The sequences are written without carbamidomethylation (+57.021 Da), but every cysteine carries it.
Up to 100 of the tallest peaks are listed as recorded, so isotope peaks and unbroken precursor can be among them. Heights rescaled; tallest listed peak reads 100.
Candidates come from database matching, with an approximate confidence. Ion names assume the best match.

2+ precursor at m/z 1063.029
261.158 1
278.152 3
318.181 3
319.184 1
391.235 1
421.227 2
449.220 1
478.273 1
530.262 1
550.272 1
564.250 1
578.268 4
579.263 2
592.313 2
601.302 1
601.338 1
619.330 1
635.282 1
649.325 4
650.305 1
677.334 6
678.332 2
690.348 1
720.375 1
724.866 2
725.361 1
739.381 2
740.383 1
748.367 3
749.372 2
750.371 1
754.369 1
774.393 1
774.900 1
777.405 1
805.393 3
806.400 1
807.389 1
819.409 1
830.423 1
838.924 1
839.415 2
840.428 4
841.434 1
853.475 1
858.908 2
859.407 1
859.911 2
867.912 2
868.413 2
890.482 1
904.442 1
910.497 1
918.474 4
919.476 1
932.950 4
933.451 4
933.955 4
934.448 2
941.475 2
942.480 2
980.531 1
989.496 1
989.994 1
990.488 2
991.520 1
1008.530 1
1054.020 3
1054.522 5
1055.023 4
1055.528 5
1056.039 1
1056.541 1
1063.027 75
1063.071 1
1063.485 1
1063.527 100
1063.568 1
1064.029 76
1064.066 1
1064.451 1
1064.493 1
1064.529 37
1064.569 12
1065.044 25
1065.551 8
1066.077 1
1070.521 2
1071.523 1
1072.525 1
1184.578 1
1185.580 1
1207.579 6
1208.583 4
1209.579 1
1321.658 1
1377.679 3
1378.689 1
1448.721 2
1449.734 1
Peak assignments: 278.152 [y2+ +MK], 391.235 [y3+ +I], 478.273 [y4+ +S], 592.313 [y5+ +N], 739.381 [y6+ +F], 840.428 [y7+ +T], 941.475 [y8+ +T], 1070.521 [y9+ +E], 1207.579 [y10+ +H], 1377.679 [y12+ +GI], 1448.721 [y13+ +A], 724.866 [y13++], 774.393 [y14++ +V], 838.924 [y15++ +E], 904.442 [y16++ +M], 932.950 [y17++ +G], 989.496 [y18++ +L], 261.158 [b2+ +FL], 318.181 [b3+ +G], 449.220 [b4+ +M], 578.268 [b5+ +E], 677.334 [b6+ +V], 748.367 [b7+ +A], 805.393 [b8+ +G], 918.474 [b9+ +I], 1184.578 [b11+ +HE], 867.912 [b16++], 858.908 [b16-H2O++], 421.227 [a4+], 550.272 [a5+], 720.375 [a7+], 890.482 [a9+], 1054.020 [precursor-H2O++], 1054.522 [precursor-NH3++], 1063.027 [precursor++], 319.184 [b3+ iso1], 678.332 [b6+ iso1], 725.361 [y13++ iso1], 740.383 [y6+ iso1], 749.372 [b7+ iso1], 750.371 [b7+ iso2], 774.900 [y14++ iso1], 806.400 [b8+ iso1], 841.434 [y7+ iso1], 859.407 [b16-H2O++ iso1], 859.911 [b16-H2O++ iso2], 868.413 [b16++ iso1], 919.476 [b9+ iso1], 933.451 [y17++ iso1], 933.955 [y17++ iso2], 942.480 [y8+ iso1], 989.994 [y18++ iso1], 990.488 [y18++ iso2], 1055.023 [precursor-NH3++ iso1], 1055.528 [precursor-NH3++ iso2], 1056.039 [precursor-NH3++ iso3], 1063.527 [precursor++ iso1], 1064.029 [precursor++ iso2], 1071.523 [y9+ iso1], 1072.525 [y9+ iso2], 1185.580 [b11+ iso1], 1208.583 [y10+ iso1], 1209.579 [y10+ iso2], 1378.689 [y12+ iso1], 1449.734 [y13+ iso1]
Suggested sequence: FLGMEVAGIHETTFNSIMK (99%)
PTMs: none
Share of listed intensity explained: 76%
Specificity: one end was not made by the enzyme
Stretches of unproven order: M18-K19

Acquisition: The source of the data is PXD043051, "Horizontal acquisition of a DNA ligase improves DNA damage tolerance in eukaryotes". The biological source of the sample is Adineta vaga. Sample details: material: whole animal soluble protein extract. Proteins were cut into peptides with trypsin. The mass spectrometer was timsTOF Pro.